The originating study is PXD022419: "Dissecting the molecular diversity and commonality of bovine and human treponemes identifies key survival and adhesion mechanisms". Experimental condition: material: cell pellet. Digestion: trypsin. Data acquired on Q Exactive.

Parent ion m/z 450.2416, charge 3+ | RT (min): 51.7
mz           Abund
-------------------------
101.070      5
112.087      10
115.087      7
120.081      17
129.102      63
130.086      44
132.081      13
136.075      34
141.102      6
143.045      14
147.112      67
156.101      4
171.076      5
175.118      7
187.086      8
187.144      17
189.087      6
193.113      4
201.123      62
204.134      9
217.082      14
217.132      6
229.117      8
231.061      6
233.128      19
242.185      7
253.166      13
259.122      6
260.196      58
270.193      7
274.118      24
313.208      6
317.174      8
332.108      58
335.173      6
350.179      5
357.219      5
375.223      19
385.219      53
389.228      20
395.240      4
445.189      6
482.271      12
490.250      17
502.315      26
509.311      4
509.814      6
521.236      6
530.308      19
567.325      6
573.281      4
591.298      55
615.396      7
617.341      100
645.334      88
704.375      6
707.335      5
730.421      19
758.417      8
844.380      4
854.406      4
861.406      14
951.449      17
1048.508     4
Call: DLRPYLTDDLK
Assignment confidence: 99%
Other candidates: none
Monoisotopic mass: 1347.7034 Da; Precursor mass error: -0.3 ppm; Backbone bonds with an ion: 10 of 10; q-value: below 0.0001; From protein: Multiple sugar transport system substrate-binding protein (HMPREF9195_01391, A0AA87NRL8); Measured neutral mass: 1347.703 Da; Order taken from the database: none
What each peak is:
ion	m/z
y1	147.112
y2	260.196
y3	375.223
y4	490.250
y5	591.298
y6	704.375
y10^2	617.341
b2	229.117
b3	385.219
b3^2	193.113
b4	482.271
b5	645.334
b6	758.417
y1-18	129.102
y1-17	130.086
y2-18	242.185
y5-18	573.281
b4-17^2	233.128
a2	201.123
a3	357.219
a6	730.421
internal TD-28	189.087
internal TD	217.082
internal DD	231.061
internal LR	270.193
internal TDD	332.108
internal LTDD	445.189
internal LRPY	530.308
Imm-R-17	112.087
Imm-Y	136.075
Further peaks fit a co-eluting peptide: DWPPFKEDMGK (3+, m/z 450.54): y2 204.134, y3 335.173, y6 707.335, y7 854.406, y9 1048.508